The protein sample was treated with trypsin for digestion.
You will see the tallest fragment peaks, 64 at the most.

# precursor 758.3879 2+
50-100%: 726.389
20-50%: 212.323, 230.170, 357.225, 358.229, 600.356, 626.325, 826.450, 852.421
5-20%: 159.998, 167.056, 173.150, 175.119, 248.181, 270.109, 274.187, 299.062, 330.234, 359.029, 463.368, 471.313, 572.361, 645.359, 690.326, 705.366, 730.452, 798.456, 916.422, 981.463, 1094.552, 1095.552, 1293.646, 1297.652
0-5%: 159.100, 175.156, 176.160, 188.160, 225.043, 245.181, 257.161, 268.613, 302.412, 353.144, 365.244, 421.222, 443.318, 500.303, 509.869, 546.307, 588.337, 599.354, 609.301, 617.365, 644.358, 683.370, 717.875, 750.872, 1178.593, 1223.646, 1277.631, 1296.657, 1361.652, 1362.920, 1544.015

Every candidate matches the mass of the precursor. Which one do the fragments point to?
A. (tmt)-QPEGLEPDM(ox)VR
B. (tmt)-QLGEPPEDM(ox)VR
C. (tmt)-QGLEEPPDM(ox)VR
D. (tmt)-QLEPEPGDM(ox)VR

Option D.

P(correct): 99%
Fragment assignments:
- 175.119: y1
- 230.170: tag ion
- 257.161: y2-NH3
- 270.109: internal PGD
- 274.187: y2
- 330.234: a1
- 357.225: y3-CH4SO
- 358.229: b1
- 421.222: y3
- 443.318: a2
- 471.313: b2
- 572.361: a3
- 600.356: b3
- 626.325: y6-CH4SO
- 690.326: y6
- 726.389: prec-CH4SO++
- 798.456: a5
- 826.450: b5
- 852.421: y8-CH4SO
- 916.422: y8
- 981.463: y9-CH4SO
- 1094.552: y10-CH4SO
- 1095.552: b8
- 1178.593: b9-CH4SO